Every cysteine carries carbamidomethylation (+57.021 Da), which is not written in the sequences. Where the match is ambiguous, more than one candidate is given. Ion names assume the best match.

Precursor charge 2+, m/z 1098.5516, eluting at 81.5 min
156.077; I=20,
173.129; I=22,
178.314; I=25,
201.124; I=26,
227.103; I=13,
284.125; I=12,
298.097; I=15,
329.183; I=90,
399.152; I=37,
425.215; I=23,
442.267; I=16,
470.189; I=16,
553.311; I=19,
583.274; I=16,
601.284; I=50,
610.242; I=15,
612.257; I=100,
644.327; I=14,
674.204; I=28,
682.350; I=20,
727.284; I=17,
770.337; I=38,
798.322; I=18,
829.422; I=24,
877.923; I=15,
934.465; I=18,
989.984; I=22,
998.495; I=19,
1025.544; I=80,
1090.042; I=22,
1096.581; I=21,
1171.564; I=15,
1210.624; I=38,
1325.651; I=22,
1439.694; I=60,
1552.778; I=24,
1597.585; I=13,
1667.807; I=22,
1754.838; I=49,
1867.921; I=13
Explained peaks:
a2 173.129
b2 201.124
b3 329.183
y3 425.215
b4 442.267
y4 553.311
b6 644.327
y5 682.350
y6 829.422
y15^2 877.923
y16^2 934.465
y17-17^2 989.984
y17^2 998.495
y8 1025.544
precursor-17^2 1090.042
y9 1096.581
b11 1171.564
y10 1210.624
y11 1325.651
y12 1439.694
y13 1552.778
y14 1667.807
y15 1754.838
y16 1867.921
Best hit: SIQISDINDNAPVFEKSRY (99%)
PTMs: none
Chemical formula: C96H150N26O33
Theoretical neutral mass: 2195.0859 Da
Error: +1.3 ppm
Intensity explained: 61%
Backbone bonds with an ion: 14 of 18
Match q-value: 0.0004
Protein match: Protocadherin-12 (PCDH12, Q9NPG4)
Position in protein: 447-465
Order not fixed by the main ion series: S1-I2, P12-V13, S17-Y19

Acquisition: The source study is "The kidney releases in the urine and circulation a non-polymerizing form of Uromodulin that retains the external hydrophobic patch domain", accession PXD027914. The sample derives from Homo sapiens. Conditions of this sample: method: Orbitrap Fusion Lumos, chymotrypsin digest, EThcD. The peptides come from proteins digested with chymotrypsin. Precursors were fragmented using HCD.